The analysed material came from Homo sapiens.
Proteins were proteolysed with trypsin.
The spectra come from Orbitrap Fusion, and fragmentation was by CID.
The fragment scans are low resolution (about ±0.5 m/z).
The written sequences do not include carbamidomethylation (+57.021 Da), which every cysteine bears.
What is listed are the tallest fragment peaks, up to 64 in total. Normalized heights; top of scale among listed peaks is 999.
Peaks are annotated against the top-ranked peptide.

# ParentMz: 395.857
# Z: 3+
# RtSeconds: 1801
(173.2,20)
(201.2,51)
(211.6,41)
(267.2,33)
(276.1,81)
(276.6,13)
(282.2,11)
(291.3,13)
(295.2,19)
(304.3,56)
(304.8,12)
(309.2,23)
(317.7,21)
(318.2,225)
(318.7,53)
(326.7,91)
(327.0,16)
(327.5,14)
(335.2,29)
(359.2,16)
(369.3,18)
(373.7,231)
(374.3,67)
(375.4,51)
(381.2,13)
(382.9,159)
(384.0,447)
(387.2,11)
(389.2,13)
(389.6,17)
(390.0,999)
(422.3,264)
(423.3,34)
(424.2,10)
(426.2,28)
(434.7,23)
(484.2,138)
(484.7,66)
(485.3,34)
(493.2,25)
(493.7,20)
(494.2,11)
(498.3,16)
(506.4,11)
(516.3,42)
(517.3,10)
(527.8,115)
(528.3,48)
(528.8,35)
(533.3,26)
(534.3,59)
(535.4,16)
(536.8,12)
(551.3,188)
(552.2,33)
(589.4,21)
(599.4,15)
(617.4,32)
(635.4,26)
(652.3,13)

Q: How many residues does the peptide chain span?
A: 10 residues.

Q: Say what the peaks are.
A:
  335.2 y2 +CR
  422.3 y3 +S
  551.3 y4 +E
  276.1 y4^2
  326.7 y5^2 +T
  201.2 b2 +IS
  635.4 b6
  382.9 b7^2 +E
  533.3 y4-H2O
  484.2 y8-H2O^2
  527.8 y9-H2O^2
  373.7 b7-H2O^2
  173.2 a2
  390.0 parent-H2O^3
  423.3 y3 isotope
  552.2 y4 isotope

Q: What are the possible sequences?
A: ISVSFTESCR (confidence 0.99)

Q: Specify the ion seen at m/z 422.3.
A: Assignment for m/z 422.3: y3, i.e. the last 3 residues (SCR), charge 1+.

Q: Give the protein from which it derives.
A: Microprocessor complex subunit DGCR8 (DGCR8, Q8WYQ5), residues 120 to 129.

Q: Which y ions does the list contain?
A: y2, y3, y4 and y5.

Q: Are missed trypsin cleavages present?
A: There are none.